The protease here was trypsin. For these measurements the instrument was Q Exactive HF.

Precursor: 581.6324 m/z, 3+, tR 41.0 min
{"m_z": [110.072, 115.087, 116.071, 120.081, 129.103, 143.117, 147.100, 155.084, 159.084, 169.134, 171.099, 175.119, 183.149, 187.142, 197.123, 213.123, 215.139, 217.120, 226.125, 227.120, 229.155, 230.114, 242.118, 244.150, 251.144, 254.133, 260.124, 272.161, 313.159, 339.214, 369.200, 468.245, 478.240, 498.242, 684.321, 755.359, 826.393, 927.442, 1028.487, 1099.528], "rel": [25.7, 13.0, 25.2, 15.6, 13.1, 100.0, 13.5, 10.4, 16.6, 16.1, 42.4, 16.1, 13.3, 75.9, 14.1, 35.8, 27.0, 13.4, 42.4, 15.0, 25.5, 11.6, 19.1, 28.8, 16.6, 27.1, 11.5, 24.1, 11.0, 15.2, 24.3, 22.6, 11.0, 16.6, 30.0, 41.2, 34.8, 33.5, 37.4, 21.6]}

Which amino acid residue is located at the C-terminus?
Residue: arginine (R).

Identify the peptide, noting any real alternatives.
1) GITITSAATTAAWEGHR	99%

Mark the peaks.
110.072: Imm-H | 143.117: a2 | 175.119: y1 | 215.139: int. IT | 230.114: int. SAA | 260.124: int. TSA | 272.161: b3 | 369.200: y3 | 498.242: y4 | 684.321: y5 | 755.359: y6 | 826.393: y7 | 927.442: y8 | 1028.487: y9 | 1099.528: y10